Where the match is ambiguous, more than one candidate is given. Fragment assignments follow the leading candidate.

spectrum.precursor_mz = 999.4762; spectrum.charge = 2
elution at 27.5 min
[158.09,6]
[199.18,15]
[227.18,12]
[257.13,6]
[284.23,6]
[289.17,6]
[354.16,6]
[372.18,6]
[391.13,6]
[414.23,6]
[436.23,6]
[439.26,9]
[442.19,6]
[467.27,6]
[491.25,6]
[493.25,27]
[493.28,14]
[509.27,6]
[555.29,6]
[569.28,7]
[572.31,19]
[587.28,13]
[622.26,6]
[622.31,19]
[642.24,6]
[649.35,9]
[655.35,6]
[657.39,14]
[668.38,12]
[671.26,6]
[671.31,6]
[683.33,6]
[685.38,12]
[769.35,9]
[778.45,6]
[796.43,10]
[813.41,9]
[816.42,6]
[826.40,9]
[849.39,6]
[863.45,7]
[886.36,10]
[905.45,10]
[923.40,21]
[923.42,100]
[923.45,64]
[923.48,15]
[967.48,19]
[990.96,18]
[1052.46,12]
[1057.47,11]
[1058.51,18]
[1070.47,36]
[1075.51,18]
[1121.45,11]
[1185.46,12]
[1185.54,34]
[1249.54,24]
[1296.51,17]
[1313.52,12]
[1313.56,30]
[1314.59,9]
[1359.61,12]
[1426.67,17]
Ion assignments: 923.42 -> y8, 1070.47 -> y9, 1313.56 -> y11, 493.25 -> y4, 572.31 -> b6, 990.96 -> precursor-NH3 2+, 1075.51 -> b10, 1296.51 -> y11-NH3, 1426.67 -> y12, 199.18 -> a2, 657.39 -> a7, 685.38 -> b7, 1052.46 -> y9-H2O, 1359.61 -> b13-NH3, 796.43 -> b8-NH3, 826.40 -> y7, 769.35 -> y6, 158.09 -> y1-NH3, 436.23 -> y3
Proposed peptides:
  LLNGSSLQDM[Oxidation]PGFEGFNR - 0.90
Mods: oxidation on M10
Precursor mass error: +3.3 ppm
Bond coverage: 8 of 17
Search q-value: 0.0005
Measured neutral mass: 1996.938 Da
Residues the ladder does not order: L1-S6, Q8-D9, F13-E14, F16-R18

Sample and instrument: The biological source of the sample is Opisthorchis viverrini. Sample details: material: extracellular vesicles pelleting at 15,000 g (microvesicles); extract: EV cargo (luminal) proteins. Protein digestion was performed with trypsin. Run on TripleTOF 6600.